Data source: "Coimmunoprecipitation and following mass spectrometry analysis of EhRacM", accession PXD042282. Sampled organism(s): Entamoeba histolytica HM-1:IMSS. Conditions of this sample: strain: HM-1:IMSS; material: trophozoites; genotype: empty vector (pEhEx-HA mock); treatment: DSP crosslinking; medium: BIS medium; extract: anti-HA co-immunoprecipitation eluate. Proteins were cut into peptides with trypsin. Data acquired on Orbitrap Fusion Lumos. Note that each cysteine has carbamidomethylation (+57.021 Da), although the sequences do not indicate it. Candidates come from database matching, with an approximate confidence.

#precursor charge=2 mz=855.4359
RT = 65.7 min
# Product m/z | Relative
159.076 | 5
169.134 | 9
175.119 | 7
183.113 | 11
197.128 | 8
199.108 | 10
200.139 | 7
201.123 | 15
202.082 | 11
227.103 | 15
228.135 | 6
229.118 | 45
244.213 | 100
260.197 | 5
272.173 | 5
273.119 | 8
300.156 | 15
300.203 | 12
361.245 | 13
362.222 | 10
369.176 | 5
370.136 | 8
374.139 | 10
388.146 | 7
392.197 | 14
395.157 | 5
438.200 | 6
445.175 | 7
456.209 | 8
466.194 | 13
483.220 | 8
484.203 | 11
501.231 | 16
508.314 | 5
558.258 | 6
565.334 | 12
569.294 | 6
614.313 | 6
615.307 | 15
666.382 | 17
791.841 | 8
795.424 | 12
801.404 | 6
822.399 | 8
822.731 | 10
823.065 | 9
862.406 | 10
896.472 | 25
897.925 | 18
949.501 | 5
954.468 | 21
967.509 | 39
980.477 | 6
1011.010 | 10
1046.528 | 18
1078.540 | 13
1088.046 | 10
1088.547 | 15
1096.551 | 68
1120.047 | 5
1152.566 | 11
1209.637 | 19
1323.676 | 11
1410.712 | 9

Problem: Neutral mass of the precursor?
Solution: 1708.857 Da, where the mass equals 2 times (m/z − 1.00728).

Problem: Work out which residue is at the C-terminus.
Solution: Lysine, written K.

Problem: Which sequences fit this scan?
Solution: IDASNIEATETGFTLK 99%

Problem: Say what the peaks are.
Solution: 159.08: int AS, 200.14: int NI-CO, 201.12: a2, 202.08: int SN, 228.14: int NI, 229.12: b2, 260.20: y2, 273.12: int ASN, 300.16: b3, 361.25: y3, 369.18: b4-H2O, 388.15: int DASN, 483.22: b5-H2O, 484.20: b5-NH3, 501.23: b5, 508.31: y4, 565.33: y5, 614.31: b6, 666.38: y6, 795.42: y7, 896.47: y8, 949.50: y9-H2O, 967.51: y9, 1078.54: y10-H2O, 1096.55: y10, 1209.64: y11, 1323.68: y12, 1410.71: y13